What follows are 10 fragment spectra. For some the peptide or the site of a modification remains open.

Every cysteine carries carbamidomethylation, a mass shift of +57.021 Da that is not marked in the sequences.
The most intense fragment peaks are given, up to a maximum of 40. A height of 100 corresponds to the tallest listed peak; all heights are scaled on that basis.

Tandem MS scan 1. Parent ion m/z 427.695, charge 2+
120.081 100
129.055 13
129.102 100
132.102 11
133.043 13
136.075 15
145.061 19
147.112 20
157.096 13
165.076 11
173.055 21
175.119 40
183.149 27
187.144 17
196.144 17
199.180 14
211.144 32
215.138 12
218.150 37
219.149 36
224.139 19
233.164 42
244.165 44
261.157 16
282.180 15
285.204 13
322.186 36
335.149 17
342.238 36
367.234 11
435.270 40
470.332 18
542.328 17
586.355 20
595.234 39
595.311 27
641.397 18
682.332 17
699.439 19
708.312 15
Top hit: DGSCLFR [very high]
Peaks accounted for: y(1) 175.119, y(2) 322.186, y(3) 435.270, y(5) 682.332, b(2) 173.055, a(2) 145.061, Imm-F 120.081, Imm-C(cam) 133.043

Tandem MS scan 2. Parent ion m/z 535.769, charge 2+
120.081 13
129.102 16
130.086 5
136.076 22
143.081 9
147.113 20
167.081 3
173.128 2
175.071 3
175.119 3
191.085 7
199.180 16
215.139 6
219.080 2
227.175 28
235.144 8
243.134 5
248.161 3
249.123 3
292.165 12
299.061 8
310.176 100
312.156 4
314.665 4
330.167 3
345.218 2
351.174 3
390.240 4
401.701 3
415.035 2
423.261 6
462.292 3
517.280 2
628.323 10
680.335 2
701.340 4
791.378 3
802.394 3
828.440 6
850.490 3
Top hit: YVQSPYWK [high]
Peaks accounted for: y(1) 147.113, y(5) 680.335, y(1)-18 129.102, y(1)-17 130.086, y(6)-17 791.378, a(2) 235.144, Imm-Y 136.076

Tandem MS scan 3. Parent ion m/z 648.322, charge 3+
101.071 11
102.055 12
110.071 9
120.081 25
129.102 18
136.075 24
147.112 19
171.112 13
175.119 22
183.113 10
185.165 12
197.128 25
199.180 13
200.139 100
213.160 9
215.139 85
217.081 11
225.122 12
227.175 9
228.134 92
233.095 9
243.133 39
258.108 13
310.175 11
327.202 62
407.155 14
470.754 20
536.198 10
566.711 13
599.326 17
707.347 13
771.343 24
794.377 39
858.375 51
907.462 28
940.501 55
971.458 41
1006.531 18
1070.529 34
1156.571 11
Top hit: EIIGGTSESEPMLSHTVR [high]
Peaks accounted for: y(1) 175.119, y(5) 599.326, y(8) 940.501, y(8)^2+ 470.754, y(10) 1156.571, y(15)^2+ 794.377, y(17)^2+ 907.462, b(2) 243.133, b(2)-18 225.122, a(1) 102.055, a(2) 215.139, internal IGG 228.134, Imm-H 110.071

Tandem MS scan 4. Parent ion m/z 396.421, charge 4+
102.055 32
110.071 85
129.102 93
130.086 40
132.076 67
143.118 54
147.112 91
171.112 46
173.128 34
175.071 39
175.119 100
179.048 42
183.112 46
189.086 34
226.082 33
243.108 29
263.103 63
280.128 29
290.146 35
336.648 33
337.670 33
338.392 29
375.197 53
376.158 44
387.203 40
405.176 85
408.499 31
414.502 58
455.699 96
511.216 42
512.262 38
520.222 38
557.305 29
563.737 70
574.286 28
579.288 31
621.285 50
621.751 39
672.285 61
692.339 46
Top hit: NQVDSETHCHAER [very high]
Peaks accounted for: y(1) 175.119, y(3) 375.197, y(4) 512.262, y(5) 672.285, y(5)^2+ 336.648, y(6)^2+ 405.176, y(7)^2+ 455.699, y(8)^2+ 520.222, y(9)^2+ 563.737, y(9)^3+ 376.158, y(10)^3+ 414.502, b(2) 243.108, y(8)-18^2+ 511.216, b(2)-17 226.082, Imm-E 102.055, Imm-H 110.071

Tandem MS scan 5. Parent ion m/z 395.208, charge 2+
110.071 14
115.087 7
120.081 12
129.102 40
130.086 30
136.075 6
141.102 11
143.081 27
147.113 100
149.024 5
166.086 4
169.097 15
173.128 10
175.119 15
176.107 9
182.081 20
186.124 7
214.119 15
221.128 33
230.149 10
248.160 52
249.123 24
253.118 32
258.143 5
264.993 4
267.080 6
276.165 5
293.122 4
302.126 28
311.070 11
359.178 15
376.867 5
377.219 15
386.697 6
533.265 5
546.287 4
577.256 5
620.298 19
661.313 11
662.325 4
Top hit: KEGEQAK [moderate]; KDGLGGDK [very low]
Peaks accounted for (best match): y(1) 147.113, y(6) 661.313, b(2) 258.143, y(1)-18 129.102, y(1)-17 130.086, a(2) 230.149, parent-17^2+ 386.697

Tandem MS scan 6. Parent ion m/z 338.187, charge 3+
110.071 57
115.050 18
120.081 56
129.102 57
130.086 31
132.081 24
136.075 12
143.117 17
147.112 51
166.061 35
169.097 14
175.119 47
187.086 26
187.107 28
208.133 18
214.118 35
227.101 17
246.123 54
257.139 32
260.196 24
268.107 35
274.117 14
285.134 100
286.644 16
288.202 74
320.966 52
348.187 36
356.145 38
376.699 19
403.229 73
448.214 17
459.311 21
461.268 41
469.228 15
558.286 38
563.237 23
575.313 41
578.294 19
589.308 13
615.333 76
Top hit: LFHPEELK [very high]
Peaks accounted for: y(1) 147.112, y(2) 260.196, y(5) 615.333, y(6)^2+ 376.699, y(1)-18 129.102, y(1)-17 130.086, internal PEE 356.145, internal PEEL 469.228, Imm-H 110.071, Imm-F 120.081

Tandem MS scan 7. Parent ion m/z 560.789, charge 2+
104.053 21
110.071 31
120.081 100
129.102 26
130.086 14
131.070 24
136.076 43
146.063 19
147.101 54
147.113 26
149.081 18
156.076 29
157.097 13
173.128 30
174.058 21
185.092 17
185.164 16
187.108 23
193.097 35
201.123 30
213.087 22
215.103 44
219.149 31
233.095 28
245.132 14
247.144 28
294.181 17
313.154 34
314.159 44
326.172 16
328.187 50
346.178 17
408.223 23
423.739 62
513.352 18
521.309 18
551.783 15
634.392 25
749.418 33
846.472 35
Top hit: [+42.0106]-MTPDLLNFK [very high]
Peaks accounted for: y(1) 147.113, y(2) 294.181, y(3) 408.223, y(4) 521.309, y(5) 634.392, y(6) 749.418, y(7) 846.472, y(7)^2+ 423.739, b(1) 174.058, y(1)-18 129.102, y(1)-17 130.086, a(1) 146.063, parent-18^2+ 551.783, internal PDL 326.172, Imm-M 104.053, Imm-F 120.081

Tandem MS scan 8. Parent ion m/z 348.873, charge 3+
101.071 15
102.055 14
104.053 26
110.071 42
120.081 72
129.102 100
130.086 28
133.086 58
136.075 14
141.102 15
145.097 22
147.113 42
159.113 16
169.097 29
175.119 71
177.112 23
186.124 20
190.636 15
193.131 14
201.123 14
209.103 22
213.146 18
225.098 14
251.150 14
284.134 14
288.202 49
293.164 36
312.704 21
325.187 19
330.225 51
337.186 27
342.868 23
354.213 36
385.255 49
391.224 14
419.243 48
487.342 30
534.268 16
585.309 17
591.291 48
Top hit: KEELERLK [low]
Peaks accounted for: y(1) 147.113, y(1)-18 129.102, y(1)-17 130.086, parent-18^3+ 342.868, Imm-E 102.055

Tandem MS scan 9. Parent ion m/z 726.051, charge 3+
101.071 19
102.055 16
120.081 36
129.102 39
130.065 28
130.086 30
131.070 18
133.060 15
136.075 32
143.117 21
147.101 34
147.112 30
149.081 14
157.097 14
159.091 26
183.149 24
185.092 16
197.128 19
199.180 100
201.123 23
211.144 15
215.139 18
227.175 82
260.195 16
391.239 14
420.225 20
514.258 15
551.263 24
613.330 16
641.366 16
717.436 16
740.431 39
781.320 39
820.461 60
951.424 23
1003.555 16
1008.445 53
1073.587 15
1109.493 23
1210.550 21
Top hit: ILATGANVILTTGGIDDMCLK [very high]
Peaks accounted for: y(1) 147.112, y(2) 260.195, y(3) 420.225, y(4) 551.263, y(6) 781.320, y(8) 951.424, y(9) 1008.445, y(10) 1109.493, y(11) 1210.550, b(2) 227.175, b(7) 641.366, b(8) 740.431, y(1)-18 129.102, y(1)-17 130.086, a(2) 199.180, internal LT-18 197.128, internal LT 215.139

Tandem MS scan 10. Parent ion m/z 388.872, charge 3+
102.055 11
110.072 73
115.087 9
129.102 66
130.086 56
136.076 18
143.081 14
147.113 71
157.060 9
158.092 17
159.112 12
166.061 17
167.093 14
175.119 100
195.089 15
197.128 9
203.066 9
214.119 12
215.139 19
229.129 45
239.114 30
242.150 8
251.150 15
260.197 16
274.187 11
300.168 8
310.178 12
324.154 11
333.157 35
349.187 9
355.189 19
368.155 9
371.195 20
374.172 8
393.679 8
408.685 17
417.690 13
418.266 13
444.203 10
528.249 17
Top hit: THELEHSAIK [very high]
Peaks accounted for: y(1) 147.113, y(2) 260.197, y(4) 418.266, y(9)^3+ 355.189, b(2) 239.114, b(3) 368.155, b(6)^2+ 374.172, b(7)^2+ 417.690, y(1)-18 129.102, y(1)-17 130.086, b(7)-18^2+ 408.685, b(8)-18^2+ 444.203, Imm-E 102.055, Imm-H 110.072

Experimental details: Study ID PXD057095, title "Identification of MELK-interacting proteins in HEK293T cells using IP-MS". Organism of origin: Homo sapiens. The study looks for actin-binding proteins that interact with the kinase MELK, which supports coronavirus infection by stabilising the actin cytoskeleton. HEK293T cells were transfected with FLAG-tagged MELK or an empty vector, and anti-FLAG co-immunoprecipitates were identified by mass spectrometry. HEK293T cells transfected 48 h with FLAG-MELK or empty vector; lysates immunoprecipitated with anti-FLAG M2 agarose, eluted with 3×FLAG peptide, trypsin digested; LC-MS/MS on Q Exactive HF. The sample: strain: HEK293T; material: cell lysate; extract: anti-FLAG immunoprecipitate, 3×FLAG peptide eluate; time: 48 h after transfection. The proteins underwent trypsin digestion. Acquisition details: instrument Q Exactive HF, fragmentation HCD.